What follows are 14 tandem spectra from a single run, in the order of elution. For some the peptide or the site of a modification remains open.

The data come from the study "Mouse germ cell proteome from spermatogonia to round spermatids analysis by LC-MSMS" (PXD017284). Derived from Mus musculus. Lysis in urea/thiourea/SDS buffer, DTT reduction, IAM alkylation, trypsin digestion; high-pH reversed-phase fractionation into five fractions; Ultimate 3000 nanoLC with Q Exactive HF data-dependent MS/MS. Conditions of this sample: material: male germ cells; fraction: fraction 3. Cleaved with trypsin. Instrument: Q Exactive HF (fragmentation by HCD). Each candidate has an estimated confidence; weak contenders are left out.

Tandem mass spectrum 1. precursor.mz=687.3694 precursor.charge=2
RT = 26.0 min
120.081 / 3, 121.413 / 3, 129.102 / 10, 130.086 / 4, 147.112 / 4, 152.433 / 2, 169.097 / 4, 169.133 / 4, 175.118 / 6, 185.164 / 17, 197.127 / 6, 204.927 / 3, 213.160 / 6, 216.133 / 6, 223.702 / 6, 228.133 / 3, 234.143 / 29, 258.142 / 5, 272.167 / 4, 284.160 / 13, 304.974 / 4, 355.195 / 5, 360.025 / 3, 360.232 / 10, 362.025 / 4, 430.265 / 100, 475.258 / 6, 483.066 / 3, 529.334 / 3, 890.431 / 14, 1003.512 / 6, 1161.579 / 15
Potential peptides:
  VISALSEQAN(+0.98)GKR, probability 98%
Explained intensity: 25%
Matched peaks: y1 at 175.118, a2 at 185.164, b2 at 213.160, y3 at 360.232, y4 at 475.258, y8 at 890.431, y9 at 1003.512, y11 at 1161.579

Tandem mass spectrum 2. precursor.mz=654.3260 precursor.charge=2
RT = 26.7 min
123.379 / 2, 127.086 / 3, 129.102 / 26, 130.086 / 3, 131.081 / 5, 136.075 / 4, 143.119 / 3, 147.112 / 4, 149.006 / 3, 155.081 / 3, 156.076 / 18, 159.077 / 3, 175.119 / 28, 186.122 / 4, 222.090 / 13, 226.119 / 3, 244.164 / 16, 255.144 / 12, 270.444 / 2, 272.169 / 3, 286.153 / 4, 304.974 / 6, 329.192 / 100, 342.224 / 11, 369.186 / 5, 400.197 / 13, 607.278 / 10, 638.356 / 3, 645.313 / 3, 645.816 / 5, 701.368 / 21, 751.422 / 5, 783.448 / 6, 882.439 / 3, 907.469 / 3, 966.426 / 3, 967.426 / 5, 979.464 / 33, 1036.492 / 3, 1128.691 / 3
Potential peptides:
  KGRPFDYN(+0.98)GPR, probability 99%
Explained intensity: 61%
Matched peaks: GP-CO internal at 127.086, imm. Y at 136.075, GP internal at 155.081, y1 at 175.119, b2 at 186.122, y2-NH3 at 255.144, y2 at 272.169, y3 at 329.192, b3 at 342.224, y5 at 607.278, parent-H2O 2+ at 645.313, parent-NH3 2+ at 645.816, b6 at 701.368, y8 at 966.426, b8 at 979.464, b9 at 1036.492

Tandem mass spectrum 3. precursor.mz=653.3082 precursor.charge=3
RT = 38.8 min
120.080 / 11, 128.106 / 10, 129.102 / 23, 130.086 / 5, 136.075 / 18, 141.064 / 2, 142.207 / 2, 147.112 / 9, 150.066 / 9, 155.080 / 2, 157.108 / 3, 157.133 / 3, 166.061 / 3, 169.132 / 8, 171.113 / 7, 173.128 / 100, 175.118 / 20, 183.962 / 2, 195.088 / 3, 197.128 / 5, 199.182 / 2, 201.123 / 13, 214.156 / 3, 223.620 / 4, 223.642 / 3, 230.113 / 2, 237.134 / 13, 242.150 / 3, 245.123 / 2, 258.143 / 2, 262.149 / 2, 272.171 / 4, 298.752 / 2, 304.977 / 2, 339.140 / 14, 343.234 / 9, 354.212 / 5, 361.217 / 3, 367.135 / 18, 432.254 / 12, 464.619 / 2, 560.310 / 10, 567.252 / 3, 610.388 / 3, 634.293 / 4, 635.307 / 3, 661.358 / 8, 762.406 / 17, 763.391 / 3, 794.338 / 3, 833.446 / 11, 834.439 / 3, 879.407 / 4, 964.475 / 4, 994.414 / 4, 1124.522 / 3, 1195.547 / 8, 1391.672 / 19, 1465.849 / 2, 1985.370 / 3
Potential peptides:
  SIGN(+0.98)GHPVAC(+57.02)MATTQAVSR, probability 90%
Explained intensity: 60%
Matched peaks: y1-H2O at 157.108, PV-CO internal at 169.132, IG internal at 171.113, a2 at 173.128, y1 at 175.118, GH internal at 195.088, PV internal at 197.128, b2 at 201.123, TQ internal at 230.113, y2-NH3 at 245.123, b3 at 258.143, y2 at 262.149, y3 at 361.217, GN(+0.98)GH internal at 367.135, y4 at 432.254, y5 at 560.310, b6 at 567.252, y6 at 661.358, y7 at 762.406, y8 at 833.446, y17 2+ at 879.407, y9 at 964.475, y10 at 1124.522, y11 at 1195.547, y13 at 1391.672

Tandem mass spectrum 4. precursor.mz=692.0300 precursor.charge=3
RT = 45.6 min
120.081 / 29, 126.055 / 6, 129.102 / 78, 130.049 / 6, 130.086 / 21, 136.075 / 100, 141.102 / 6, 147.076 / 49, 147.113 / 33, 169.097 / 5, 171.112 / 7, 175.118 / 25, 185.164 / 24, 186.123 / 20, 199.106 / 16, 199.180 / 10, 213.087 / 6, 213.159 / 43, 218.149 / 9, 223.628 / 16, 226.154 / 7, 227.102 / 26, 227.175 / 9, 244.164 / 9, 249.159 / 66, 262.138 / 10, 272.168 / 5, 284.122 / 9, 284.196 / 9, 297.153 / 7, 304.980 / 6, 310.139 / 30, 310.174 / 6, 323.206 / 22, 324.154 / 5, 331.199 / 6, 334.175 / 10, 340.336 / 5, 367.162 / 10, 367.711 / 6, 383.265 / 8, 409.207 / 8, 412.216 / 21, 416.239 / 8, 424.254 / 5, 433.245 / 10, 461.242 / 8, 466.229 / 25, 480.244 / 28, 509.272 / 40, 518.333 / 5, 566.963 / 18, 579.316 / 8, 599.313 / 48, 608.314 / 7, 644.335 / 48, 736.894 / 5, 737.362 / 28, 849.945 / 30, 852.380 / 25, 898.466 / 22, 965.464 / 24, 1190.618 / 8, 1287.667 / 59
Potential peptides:
  YIPPEGKPPKLDEFQSAR with an M+2 precursor, probability 99%
Explained intensity: 51%
Matched peaks: imm. F at 120.081, imm. Y at 136.075, y1 at 175.118, a2 at 249.159, PEG internal at 284.122, KPP internal at 323.206, PPE internal at 324.154, PEGK internal at 412.216, y4 at 461.242, PPEGK internal at 509.272, y15 3+ at 566.963, y16 3+ at 599.313, y5 at 608.314, y11 2+ at 644.335, y13 2+ at 736.894, y6 at 737.362, y15 2+ at 849.945, y7 at 852.380, y16 2+ at 898.466, y8 at 965.464, y10 at 1190.618, y11 at 1287.667

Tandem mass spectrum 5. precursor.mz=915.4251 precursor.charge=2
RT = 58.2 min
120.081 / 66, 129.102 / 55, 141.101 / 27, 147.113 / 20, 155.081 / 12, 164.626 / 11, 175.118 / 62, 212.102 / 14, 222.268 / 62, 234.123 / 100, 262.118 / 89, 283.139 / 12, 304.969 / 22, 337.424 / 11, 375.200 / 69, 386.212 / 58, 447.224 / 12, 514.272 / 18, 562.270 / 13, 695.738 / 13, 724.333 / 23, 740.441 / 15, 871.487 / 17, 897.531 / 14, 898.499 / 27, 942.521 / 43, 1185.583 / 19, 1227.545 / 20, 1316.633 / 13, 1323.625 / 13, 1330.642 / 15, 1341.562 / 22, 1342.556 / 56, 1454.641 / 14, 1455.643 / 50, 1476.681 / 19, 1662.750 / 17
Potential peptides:
  APGGAC(+57.02)MQN(+0.98)AMLLQPNR, probability 95%
Explained intensity: 28%
Matched peaks: a2 at 141.101, y1 at 175.118, PGG internal at 212.102, b4 at 283.139, y3 at 386.212, y4 at 514.272, y6 at 740.441, y7 at 871.487, y8 at 942.521, y10 at 1185.583, y11 at 1316.633, y12 at 1476.681

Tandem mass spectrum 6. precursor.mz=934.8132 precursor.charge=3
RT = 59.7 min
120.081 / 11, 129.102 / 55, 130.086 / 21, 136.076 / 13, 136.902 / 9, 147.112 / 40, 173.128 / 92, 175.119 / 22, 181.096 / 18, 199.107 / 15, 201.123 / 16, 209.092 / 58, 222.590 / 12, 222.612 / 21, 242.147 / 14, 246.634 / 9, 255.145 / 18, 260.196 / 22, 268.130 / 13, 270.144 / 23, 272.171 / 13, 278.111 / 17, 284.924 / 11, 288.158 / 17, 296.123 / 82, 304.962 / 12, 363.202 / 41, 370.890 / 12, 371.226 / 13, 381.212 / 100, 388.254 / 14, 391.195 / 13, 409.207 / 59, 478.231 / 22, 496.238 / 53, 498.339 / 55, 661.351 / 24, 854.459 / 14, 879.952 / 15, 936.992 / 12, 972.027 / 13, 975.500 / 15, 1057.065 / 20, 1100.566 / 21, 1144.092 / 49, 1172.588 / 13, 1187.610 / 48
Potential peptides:
  EPSLSSSGLALTSRPDQVSQVSGEQLK with an M+2 precursor, probability 90%
Explained intensity: 57%
Matched peaks: y1-H2O at 129.102, y1-NH3 at 130.086, y1 at 147.112, SL-CO internal at 173.128, a2 at 199.107, SL internal at 201.123, b2-H2O at 209.092, QL internal at 242.147, y2 at 260.196, b3-H2O at 296.123, y3-NH3 at 371.226, y3 at 388.254, b4-H2O at 409.207, b5-H2O at 496.238, y6 at 661.351, y16 2+ at 879.952, y9 at 975.500, y20 2+ at 1057.065, y22 2+ at 1144.092, y23 2+ at 1187.610

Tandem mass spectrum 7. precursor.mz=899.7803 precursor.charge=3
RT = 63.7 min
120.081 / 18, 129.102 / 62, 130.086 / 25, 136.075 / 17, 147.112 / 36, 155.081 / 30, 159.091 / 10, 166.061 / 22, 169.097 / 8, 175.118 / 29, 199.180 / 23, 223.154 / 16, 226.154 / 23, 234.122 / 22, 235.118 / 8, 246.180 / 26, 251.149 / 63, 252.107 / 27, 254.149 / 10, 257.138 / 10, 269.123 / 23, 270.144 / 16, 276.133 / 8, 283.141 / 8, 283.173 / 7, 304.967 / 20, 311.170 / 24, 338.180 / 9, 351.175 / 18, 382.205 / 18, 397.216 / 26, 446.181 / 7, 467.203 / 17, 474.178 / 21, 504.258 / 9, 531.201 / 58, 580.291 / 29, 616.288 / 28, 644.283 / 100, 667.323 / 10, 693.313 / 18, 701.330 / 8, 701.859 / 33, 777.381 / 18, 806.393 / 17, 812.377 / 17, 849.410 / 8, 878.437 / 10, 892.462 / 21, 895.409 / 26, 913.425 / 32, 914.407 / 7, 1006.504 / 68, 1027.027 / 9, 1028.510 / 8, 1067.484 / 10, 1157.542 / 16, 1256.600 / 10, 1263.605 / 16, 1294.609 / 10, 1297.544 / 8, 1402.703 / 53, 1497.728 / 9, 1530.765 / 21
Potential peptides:
  (+43.01)-M(+15.99)FHGIPATPGVGAPGNKPELYEEVK, probability 25%
Matched peaks: imm. F at 120.081, y1-H2O at 129.102, y1-NH3 at 130.086, imm. Y at 136.075, y1 at 147.112, y2 at 246.180, PGV internal at 254.149, PGN internal at 269.123, PAT internal at 270.144, PGVG internal at 311.170, PGVGA internal at 382.205, PGNK internal at 397.216, y4 at 504.258, y5 at 667.323, y12 2+ at 701.859, y17 2+ at 892.462, b8 at 914.407, y8 at 1006.504, y20 2+ at 1027.027, y12 at 1402.703, y14 at 1530.765

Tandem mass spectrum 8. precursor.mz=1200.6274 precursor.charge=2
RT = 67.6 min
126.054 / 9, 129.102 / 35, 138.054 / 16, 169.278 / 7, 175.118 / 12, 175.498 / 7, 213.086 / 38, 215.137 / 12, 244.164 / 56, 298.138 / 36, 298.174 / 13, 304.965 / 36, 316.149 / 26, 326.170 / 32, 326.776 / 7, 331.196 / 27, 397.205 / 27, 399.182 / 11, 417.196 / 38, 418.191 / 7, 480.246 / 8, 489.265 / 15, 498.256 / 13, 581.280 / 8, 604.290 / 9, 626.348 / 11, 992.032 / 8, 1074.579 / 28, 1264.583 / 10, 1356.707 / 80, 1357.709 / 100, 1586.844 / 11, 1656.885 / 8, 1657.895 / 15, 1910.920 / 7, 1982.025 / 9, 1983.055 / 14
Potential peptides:
  DSITPDIATKPGQPLFLDSASPK with an M+2 precursor, probability 90%
Explained intensity: 76%
Matched peaks: y1-H2O at 129.102, PD internal at 213.086, IT internal at 215.137, y2 at 244.164, b3-H2O at 298.138, b3 at 316.149, PDI internal at 326.170, y3 at 331.196, PDIA internal at 397.205, b4-H2O at 399.182, b4 at 417.196, y5 at 489.265, PDIAT internal at 498.256, y6 at 604.290, PDIATK internal at 626.348, y10 at 1074.579, y13 at 1356.707, y13 isotope at 1357.709, y16 at 1656.885, y16 isotope at 1657.895

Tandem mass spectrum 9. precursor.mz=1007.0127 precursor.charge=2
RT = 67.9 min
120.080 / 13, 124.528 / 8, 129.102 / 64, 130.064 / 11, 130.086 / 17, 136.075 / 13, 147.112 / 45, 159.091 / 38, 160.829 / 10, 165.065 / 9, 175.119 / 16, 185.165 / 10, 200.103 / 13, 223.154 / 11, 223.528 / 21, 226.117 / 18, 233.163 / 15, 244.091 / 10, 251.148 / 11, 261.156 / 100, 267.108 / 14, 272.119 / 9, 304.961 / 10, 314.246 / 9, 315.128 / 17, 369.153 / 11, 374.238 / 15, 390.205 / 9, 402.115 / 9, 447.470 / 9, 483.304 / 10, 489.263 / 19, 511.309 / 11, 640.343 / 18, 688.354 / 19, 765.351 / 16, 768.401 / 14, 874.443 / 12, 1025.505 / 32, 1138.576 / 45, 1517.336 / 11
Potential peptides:
  FLLHEQQELWAQDLNK with an M+1 precursor, probability 99%
Explained intensity: 73%
Matched peaks: imm. F at 120.080, y1-H2O at 129.102, y1-NH3 at 130.086, y1 at 147.112, imm. W at 159.091, AQ internal at 200.103, LH-CO internal at 223.154, a2 at 233.163, QD internal at 244.091, LH internal at 251.148, b2 at 261.156, HE internal at 267.108, AQD internal at 315.128, b3 at 374.238, a4 at 483.304, y4 at 489.263, b4 at 511.309, b5 at 640.343, y6 at 688.354, b6 at 768.401, y7 at 874.443, b8 at 1025.505, b9 at 1138.576

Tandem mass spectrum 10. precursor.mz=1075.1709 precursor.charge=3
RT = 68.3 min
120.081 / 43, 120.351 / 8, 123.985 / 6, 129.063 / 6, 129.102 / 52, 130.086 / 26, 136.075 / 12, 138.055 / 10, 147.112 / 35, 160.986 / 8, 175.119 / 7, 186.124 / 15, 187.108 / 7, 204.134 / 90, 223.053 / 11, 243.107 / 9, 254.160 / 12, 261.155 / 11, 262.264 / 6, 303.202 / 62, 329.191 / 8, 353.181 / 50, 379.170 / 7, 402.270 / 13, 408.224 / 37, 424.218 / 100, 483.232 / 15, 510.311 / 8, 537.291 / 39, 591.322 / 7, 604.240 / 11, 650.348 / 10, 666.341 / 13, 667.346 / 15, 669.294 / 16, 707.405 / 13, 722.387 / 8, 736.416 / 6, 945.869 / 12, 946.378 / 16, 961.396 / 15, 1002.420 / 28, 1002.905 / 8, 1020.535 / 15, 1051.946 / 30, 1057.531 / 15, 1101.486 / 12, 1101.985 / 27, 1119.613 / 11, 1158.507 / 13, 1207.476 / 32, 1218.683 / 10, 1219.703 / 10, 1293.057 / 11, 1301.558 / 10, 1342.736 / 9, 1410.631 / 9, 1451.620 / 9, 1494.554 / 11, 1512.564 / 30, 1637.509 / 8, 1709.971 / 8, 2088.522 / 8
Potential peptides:
  RPNDADEYMDMSSPGSHLVVNQASFAVVGK with an M+2 precursor, probability 99%
Explained intensity: 63%
Matched peaks: imm. F at 120.081, y1-H2O at 129.102, y1-NH3 at 130.086, imm. Y at 136.075, y1 at 147.112, y2-H2O at 186.124, y2-NH3 at 187.108, y2 at 204.134, NQ internal at 243.107, b2 at 254.160, y3 at 303.202, PGSH internal at 379.170, y4 at 402.270, b4 at 483.232, PGSHLV internal at 591.322, b10 2+ at 604.240, b6 at 669.294, y7 at 707.405, b17 2+ at 945.869, b17 2+ isotope at 946.378, b8 at 961.396, b18 2+ at 1002.420, y10 at 1020.535, b19 2+ at 1051.946, b20 2+ at 1101.486, b20 2+ isotope at 1101.985, y11 at 1119.613, b21 2+ at 1158.507, b10 at 1207.476, y12 at 1218.683, b24-NH3 2+ at 1293.057, b24 2+ at 1301.558, b26 2+ at 1410.631, b27-NH3 2+ at 1451.620, b13-H2O at 1494.554, b13 at 1512.564

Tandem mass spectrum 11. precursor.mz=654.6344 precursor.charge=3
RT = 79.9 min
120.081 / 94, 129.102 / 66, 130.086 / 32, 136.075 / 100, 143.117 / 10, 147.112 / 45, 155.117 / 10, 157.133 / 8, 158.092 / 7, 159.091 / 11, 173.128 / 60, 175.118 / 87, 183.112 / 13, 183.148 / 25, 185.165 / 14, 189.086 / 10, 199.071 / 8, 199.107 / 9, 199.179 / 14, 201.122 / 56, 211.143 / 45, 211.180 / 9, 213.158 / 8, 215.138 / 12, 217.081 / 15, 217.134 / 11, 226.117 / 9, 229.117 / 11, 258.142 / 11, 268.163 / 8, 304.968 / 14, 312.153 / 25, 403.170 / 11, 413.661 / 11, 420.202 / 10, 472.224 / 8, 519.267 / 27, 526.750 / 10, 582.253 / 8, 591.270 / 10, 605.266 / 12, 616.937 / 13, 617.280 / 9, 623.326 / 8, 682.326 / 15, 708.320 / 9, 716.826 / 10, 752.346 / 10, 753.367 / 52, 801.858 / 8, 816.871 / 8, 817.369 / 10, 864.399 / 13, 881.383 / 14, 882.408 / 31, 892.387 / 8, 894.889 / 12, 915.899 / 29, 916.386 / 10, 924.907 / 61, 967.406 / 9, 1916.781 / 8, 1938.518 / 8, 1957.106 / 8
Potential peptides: unknown

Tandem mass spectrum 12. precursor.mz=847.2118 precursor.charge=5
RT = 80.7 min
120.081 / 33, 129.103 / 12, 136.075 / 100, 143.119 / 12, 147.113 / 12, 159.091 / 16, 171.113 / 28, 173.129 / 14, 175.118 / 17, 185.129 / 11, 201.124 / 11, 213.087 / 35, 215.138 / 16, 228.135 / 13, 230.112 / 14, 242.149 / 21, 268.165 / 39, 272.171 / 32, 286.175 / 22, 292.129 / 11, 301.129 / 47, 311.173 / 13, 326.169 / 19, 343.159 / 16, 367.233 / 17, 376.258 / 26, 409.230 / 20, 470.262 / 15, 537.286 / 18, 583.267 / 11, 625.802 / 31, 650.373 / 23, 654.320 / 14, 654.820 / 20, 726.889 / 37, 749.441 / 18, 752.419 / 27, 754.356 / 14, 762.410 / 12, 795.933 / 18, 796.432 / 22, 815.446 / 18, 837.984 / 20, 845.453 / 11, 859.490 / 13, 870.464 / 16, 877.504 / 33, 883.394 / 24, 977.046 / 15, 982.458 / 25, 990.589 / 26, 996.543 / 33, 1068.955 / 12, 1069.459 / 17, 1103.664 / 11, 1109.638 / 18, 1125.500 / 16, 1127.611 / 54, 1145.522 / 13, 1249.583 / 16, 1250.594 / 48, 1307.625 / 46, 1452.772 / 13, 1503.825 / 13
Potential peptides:
  YHPENLEVYFEDEDRAELYQVSPDSTLLQVLQHPR with an M+2 precursor, probability 98%
Explained intensity: 42%
Matched peaks: imm. F at 120.081, imm. Y at 136.075, y1 at 175.118, y2 at 272.171, b2 at 301.129, y3 at 409.230, y4 at 537.286, PENLE internal at 583.267, y5 at 650.373, y6 at 749.441, y13 2+ at 752.419, b6 at 754.356, y14 2+ at 795.933, y14 2+ isotope at 796.432, y7 at 877.504, b7 at 883.394, b8 at 982.458, y8 at 990.589, b17 2+ at 1068.955, b17 2+ isotope at 1069.459, y9 at 1103.664, b18 2+ at 1125.500, b9 at 1145.522, y13 at 1503.825

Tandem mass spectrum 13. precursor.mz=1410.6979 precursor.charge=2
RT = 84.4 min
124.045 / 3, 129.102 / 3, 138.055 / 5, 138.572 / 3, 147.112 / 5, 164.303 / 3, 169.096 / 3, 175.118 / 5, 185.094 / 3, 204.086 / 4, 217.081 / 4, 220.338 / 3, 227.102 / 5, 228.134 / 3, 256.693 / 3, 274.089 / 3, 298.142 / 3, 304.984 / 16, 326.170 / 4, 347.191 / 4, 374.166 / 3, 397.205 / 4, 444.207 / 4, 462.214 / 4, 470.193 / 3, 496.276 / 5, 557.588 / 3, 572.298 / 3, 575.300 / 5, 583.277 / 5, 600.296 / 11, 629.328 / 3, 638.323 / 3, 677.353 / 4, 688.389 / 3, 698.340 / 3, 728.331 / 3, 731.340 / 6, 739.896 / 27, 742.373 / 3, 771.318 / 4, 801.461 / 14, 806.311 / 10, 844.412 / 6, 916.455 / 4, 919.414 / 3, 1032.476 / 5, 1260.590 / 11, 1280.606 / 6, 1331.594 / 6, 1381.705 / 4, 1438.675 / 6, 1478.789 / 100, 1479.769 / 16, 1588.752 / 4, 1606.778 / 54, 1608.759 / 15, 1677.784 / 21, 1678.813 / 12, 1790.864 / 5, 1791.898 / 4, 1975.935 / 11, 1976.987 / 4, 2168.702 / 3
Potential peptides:
  GVSENIMLGQLAPAGTGC(+57.02)FDLLLDAEK with an M+1 precursor, probability 99%
Explained intensity: 36%
Matched peaks: a2 at 129.102, y1 at 147.112, y3 at 347.191, y4-H2O at 444.207, y4 at 462.214, b5-NH3 at 470.193, a6 at 572.298, y5 at 575.300, b6-NH3 at 583.277, b6 at 600.296, y6 at 688.389, b7 at 731.340, y7 at 801.461, b8 at 844.412, y11 at 1280.606, b14 at 1381.705, y13 at 1438.675, y15-H2O at 1588.752, y15 at 1606.778, y16 at 1677.784, y17 at 1790.864, y19 at 1975.935

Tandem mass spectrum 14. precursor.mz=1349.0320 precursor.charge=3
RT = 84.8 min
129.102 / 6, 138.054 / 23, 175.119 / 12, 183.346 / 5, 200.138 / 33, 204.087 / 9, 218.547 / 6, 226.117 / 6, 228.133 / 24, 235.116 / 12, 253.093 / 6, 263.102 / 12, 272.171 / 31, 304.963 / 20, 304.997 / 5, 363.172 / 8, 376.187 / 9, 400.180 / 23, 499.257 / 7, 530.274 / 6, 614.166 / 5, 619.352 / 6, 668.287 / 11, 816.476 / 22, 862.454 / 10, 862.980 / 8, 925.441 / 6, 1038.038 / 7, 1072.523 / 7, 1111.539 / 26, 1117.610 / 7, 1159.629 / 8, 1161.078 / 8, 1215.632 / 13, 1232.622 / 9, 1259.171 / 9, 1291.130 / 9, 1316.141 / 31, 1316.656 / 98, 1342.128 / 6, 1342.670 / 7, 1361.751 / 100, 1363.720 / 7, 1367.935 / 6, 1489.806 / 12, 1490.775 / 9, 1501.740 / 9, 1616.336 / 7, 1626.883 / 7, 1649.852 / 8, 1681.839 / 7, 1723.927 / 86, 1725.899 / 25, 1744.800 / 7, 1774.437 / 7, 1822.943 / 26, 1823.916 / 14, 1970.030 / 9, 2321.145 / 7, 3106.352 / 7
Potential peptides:
  NLGDVGEKETETEVLLLEHDVPHQPFSQAVLSFLPR with an M+1 precursor, probability 90%
Explained intensity: 54%
Matched peaks: y1 at 175.119, a2 at 200.138, QP internal at 226.117, b2 at 228.133, PH internal at 235.116, HD internal at 253.093, y2 at 272.171, b4 at 400.180, b5 at 499.257, y5 at 619.352, b7-NH3 at 668.287, y15 2+ at 862.454, y18 2+ at 1038.038, b20 2+ at 1111.539, b21 2+ at 1161.078, y21 2+ at 1215.632, parent-H2O 3+ at 1342.670, y12 at 1361.751, y13 at 1489.806, y28 2+ at 1616.336, y14 at 1626.883, y15 at 1723.927, y32 2+ at 1822.943, b17-NH3 at 1823.916, b21 at 2321.145